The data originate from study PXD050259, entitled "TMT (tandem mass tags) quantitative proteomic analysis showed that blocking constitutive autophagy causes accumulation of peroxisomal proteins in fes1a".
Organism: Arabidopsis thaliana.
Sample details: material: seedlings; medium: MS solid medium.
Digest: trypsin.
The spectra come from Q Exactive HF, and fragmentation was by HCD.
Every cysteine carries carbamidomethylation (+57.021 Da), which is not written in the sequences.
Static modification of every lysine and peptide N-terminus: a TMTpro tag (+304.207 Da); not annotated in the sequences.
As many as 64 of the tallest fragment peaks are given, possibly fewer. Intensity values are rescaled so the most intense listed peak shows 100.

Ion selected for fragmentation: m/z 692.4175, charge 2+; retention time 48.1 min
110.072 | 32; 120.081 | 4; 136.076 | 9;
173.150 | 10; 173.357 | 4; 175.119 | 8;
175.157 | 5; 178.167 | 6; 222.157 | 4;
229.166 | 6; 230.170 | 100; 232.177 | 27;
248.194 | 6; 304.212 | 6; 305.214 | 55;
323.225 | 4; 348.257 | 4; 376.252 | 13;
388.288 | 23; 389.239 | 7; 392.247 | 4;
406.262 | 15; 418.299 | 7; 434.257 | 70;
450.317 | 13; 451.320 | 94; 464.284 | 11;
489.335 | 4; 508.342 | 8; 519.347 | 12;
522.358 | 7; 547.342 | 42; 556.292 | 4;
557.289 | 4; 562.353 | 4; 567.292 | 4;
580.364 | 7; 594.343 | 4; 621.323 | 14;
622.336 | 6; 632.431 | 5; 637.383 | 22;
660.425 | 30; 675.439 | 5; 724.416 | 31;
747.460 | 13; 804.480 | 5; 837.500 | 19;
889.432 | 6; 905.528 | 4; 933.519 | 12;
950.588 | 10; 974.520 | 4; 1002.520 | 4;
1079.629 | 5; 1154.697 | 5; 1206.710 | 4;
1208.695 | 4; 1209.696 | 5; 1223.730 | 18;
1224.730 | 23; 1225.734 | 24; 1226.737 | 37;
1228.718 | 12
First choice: ELLSGEK (prob. 65%); EILSGEK (prob. 25%)
Measured neutral mass: 1382.820 Da
Assignments (best match): intact tag (305.214), a1 (406.262), b1 (434.257), y1 (451.320), a2 (519.347), b2 (547.342), y2-H2O (562.353), y2 (580.364), a3 (632.431), y3 (637.383), b3 (660.425), y4 (724.416), b4 (747.460), b5 (804.480), y5 (837.500), a6 (905.528), b6 (933.519), y6 (950.588)